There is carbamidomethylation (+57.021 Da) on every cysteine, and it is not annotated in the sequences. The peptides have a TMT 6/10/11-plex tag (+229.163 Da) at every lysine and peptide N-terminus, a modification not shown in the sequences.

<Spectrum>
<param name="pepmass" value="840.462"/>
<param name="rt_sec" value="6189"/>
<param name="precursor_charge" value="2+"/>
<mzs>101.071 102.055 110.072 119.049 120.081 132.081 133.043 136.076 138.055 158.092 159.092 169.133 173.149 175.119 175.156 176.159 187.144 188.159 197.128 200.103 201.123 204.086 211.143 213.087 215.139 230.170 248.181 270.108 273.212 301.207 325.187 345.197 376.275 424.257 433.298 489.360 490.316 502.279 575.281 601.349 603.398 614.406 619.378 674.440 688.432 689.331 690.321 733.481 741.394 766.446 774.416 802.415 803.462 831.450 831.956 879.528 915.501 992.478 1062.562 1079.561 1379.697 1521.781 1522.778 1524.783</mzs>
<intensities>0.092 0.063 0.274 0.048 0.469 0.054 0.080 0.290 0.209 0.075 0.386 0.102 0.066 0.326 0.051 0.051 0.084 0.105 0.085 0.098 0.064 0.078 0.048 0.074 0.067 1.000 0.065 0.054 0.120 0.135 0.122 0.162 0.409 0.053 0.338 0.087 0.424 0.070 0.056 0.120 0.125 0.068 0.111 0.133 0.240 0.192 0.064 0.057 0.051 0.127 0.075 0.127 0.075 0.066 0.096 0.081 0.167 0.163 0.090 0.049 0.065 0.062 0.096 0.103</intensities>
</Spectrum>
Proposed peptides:
- ANSVFEDLSVTLR (0.99)
Modifications: only the fixed ones | Elemental formula: C71[13C]4H123N18[15N]O24 | Calculated monoisotopic mass: 1678.9093 Da | Matched intensity: 36% | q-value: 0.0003
Assignments: 175.119 y1 | 688.432 y6 | 803.462 y7 | 1079.561 y9 | 1379.697 y12 | 301.207 b1 | 502.279 b3 | 601.349 b4 | 992.478 b7 | 158.092 y1-NH3 | 1062.562 y9-NH3 | 273.212 a1 | 831.450 p-H2O++ | 831.956 p-NH3++ | 102.055 immonium E | 120.081 immonium F | 230.170 cleaved tag
Probably co-isolated: DTENILFWGK [z=2] - 376.275 y1 | 433.298 y2 | 575.281 b3 | 619.378 y3 | 689.331 b4 | 766.446 y4 | 802.415 b5 | 879.528 y5 | 915.501 b6

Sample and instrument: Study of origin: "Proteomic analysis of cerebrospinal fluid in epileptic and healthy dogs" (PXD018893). Sample source (organism): Canis lupus familiaris. Recorded for this sample: material: cerebrospinal fluid. Proteins were subjected to digestion with trypsin. Instrument of acquisition: Q Exactive Plus.